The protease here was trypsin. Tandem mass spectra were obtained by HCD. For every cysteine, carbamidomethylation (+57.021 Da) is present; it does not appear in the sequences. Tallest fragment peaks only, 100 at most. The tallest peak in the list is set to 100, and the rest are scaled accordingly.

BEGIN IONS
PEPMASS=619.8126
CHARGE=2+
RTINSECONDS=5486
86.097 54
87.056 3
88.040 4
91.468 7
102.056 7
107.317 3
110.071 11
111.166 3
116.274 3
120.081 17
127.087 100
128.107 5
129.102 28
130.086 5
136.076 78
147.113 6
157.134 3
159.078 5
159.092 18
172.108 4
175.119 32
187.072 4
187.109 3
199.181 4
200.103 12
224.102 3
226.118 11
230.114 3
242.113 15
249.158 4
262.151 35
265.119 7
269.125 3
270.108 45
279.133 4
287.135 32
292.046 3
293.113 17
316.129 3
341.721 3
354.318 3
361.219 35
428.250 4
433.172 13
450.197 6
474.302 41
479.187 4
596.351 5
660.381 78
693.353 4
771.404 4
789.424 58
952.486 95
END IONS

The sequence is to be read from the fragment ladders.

The precursor, m/z 619.8126 with charge state 2+, has neutral mass 1237.611 Da.

y ladder, starting at 19.018 for water plus a proton, read from the C-terminus:
y1 175.119: +156.101 = R
y2 262.151: +87.032 = S
y3 361.219: +99.068 = V
y4 474.302: +113.083 = L/I
y5 660.381: +186.079 = W
y6 789.424: +129.043 = E
y7 952.486: +163.062 = Y
Going from the last y ion to the whole peptide (MH+): 286.13 = an unresolved gap

b ladder, starting at 1.007 for a proton, read from the N-terminus:
b? 287.135: +286.128 = an unresolved gap
b? 450.197: +163.062 = Y

These steps get as far as <286.128>YEWLVSR, leaving the gaps open. L stands for leucine or isoleucine, which have the same mass.

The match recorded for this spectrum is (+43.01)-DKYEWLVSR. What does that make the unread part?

286.128 = (+43.01)-DK (calculated 286.128)
Calculated mass 1237.609 Da; observed 1237.611 Da.

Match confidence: very high, 99%
Fragment matches: imm(L/I) 86.097, imm(D) 88.040, imm(E) 102.056, imm(Y) 136.076, imm(W) 159.092, y1 175.119, internal-VS 187.109, y2 262.151, internal-YE-CO 265.119, b2-H2O 269.125, b2-NH3 270.108, b2 287.135, internal-YE 293.113, internal-EW 316.129, y3 361.219, b3-NH3 433.172, b3 450.197, y4 474.302, y5 660.381, y6 789.424, y7 952.486